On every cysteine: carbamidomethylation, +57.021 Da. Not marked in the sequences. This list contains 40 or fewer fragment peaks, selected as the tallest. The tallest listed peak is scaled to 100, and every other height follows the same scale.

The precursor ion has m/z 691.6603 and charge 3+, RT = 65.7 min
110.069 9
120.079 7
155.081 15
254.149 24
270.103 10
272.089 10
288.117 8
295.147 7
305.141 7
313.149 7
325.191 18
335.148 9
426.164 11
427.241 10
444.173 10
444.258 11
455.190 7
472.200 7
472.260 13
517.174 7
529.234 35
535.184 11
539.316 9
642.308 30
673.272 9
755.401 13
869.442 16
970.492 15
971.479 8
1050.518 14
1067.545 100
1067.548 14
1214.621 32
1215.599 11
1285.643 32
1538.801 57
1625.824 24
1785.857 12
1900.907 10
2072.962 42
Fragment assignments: 335.148 (y2+), 472.200 (y3+), 529.234 (y4+), 642.308 (y5+), 755.401 (y6+), 869.442 (y7+), 970.492 (y8+), 1067.545 (y9+), 1214.621 (y10+), 1285.643 (y11+), 1538.801 (y14+), 1625.824 (y15+), 1785.857 (y16+), 1900.907 (y17+), 288.117 (b3+), 535.184 (b5+), 455.190 (y3-NH3+), 313.149 (y5-NH3++), 1050.518 (y9-NH3+), 155.081 (b2-H2O+), 270.103 (b3-H2O+), 517.174 (b5-H2O+), 2072.962 (precursor+), 254.149 (internal-PGV), 325.191 (internal-PGVA), 472.260 (internal-PGVAF), 110.069 (imm(H)), 120.079 (imm(F))
Call: ATDCSPGVAFPTNLLGHCR, confident
PTMs: only the fixed ones | Elemental formula: C87H137N27O28S2 | Mass error: +1.1 ppm | Matched intensity: 83% | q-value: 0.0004 | Measured neutral mass: 2071.959 Da | Cleavage: one end was not made by the enzyme | Order not fixed by the main ion series: A1-T2, P6-V8, C18-R19

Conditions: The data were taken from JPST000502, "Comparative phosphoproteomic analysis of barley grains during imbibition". The enzyme used for digestion was trypsin. The data come from TripleTOF 5600.